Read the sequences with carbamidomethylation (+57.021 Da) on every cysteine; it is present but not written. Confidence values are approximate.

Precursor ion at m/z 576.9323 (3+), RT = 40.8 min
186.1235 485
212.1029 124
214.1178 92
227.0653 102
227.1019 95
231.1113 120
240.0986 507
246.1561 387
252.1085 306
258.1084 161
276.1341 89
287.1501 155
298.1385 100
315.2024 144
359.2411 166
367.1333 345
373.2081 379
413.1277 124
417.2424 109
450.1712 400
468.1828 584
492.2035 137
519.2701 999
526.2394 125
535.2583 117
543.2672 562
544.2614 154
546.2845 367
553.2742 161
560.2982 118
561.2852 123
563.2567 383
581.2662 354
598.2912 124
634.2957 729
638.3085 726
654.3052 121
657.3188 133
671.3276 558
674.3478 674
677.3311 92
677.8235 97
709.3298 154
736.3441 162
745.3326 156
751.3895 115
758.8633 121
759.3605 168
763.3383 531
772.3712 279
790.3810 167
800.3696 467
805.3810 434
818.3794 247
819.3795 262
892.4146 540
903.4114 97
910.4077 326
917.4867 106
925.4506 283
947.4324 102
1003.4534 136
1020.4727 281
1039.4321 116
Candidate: HNDTIQQSMQELER - 90%
Modified residues: none
Elemental formula: C69H113N23O27S
Calculated monoisotopic mass: 1727.7897 Da
Share of listed intensity explained: 33%
Cleavages seen: 10 of 13
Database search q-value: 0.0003
From protein: Paraflagellar rod component par4 (LMXM_05_0040, E9AKA8)
Protein positions: 404-417
Measured neutral mass: 1727.775 Da
Order not shown by the fragments: H1-N2, L12-R14
Fragment ions: 417.2424: y3, 546.2845: y4, 674.3478: y5, 805.3810: y6, 892.4146: y7, 1020.4727: y8, 252.1085: b2, 367.1333: b3, 468.1828: b4, 581.2662: b5, 709.3298: b6, 657.3188: y5-NH3, 1003.4534: y8-NH3, 450.1712: b4-H2O, 563.2567: b5-H2O, 819.3795: b7-H2O, 553.2742: a5
Probable co-eluting peptide: EQFRQEFEDCIAR/3 at m/z 576.60, with 246.1561: y2, 258.1084: b2, 359.2411: y3, 519.2701: y4, 634.2957: y5, 763.3383: y6, 818.3794: b6, 910.4077: y7

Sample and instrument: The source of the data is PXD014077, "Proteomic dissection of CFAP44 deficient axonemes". The biological material was derived from Leishmania mexicana MHOM/GT/2001/U1103. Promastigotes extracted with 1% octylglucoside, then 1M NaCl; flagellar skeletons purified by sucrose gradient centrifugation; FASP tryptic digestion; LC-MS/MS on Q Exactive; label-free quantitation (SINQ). Sample conditions: strain: MHOM/GT/2001/U1103 Cas9 T7; material: flagellar skeletons (axonemes) of promastigotes; genotype: parental (Cas9 T7); extract: detergent- and salt-insoluble flagellar skeleton fraction. Peptides were produced with trypsin as the protease. The measurements used Q Exactive as the mass spectrometer and HCD for fragmentation.